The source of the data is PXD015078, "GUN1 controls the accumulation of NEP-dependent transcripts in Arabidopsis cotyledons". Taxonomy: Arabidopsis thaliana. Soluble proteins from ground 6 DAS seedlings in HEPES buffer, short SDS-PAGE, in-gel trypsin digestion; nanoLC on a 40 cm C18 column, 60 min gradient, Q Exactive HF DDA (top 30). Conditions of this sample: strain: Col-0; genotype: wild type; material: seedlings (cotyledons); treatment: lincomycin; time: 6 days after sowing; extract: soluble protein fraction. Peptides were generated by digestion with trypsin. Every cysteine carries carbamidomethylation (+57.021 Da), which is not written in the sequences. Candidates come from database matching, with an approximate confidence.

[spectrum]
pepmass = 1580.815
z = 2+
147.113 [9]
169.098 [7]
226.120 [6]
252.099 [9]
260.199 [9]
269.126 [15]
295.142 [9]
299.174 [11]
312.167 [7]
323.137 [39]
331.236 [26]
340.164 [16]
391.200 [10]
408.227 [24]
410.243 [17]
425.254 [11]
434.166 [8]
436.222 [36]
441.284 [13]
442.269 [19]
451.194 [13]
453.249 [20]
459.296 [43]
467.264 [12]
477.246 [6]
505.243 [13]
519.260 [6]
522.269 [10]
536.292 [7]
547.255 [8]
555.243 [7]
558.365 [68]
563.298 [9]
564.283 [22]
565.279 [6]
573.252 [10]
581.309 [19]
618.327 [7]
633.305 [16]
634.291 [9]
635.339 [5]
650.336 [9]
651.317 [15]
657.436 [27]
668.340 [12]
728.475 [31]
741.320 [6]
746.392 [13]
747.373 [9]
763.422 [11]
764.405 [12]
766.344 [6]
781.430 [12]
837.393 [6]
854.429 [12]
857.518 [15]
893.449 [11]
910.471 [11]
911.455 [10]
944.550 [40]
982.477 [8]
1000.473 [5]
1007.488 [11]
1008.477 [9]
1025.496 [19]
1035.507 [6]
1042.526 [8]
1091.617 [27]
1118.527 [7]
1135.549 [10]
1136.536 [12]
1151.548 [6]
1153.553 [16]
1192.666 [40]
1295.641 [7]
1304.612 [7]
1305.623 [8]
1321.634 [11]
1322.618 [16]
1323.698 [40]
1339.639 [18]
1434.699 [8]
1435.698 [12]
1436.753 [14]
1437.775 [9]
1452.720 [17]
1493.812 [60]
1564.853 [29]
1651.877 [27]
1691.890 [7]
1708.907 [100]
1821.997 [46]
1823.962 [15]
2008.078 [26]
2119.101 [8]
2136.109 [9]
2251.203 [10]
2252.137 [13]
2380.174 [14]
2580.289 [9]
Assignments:
y1 +K	147.113
y2 +I	260.199
y3 +A	331.236
y4 +Q	459.296
y5 +V	558.365
y6 +V	657.436
y7 +A	728.475
y8 +E	857.518
y9 +S	944.550
y10 +F	1091.617
y11 +T	1192.666
y12 +M	1323.698
y14 +GL	1493.812
y15 +A	1564.853
y16 +S	1651.877
y17 +G	1708.907
y18 +L	1821.997
y19 +W	2008.078
b3 +NGP	269.126
b4 +A	340.164
b5 +L	453.249
b6 +Q	581.309
b7 +S	668.340
b8 +I	781.430
b9 +E	910.471
b10 +D	1025.496
b11 +Q	1153.553
b12 +W	1339.639
b13 +L	1452.720
y4-H2O	441.284
y4-NH3	442.269
y17-NH3	1691.890
y20-NH3	2119.101
b3-NH3	252.099
b4-NH3	323.137
b5-NH3	436.222
b6-H2O	563.298
b6-NH3	564.283
b7-H2O	650.336
b7-NH3	651.317
b8-H2O	763.422
b8-NH3	764.405
b9-NH3	893.449
b10-H2O	1007.488
b10-NH3	1008.477
b11-H2O	1135.549
b11-NH3	1136.536
b12-H2O	1321.634
b12-NH3	1322.618
b13-H2O	1434.699
b13-NH3	1435.698
a4	312.167
a5	425.254
internal PA	169.098
internal GPA	226.120
internal VQA	299.174
internal PALQ	410.243
Best match: NGPALQSIEDQWLGSAGLMTFSEAVVQAIK [99%]
Modifications: none | Elemental formula: C140H222N36O45S | Neutral mass: 3159.615 Da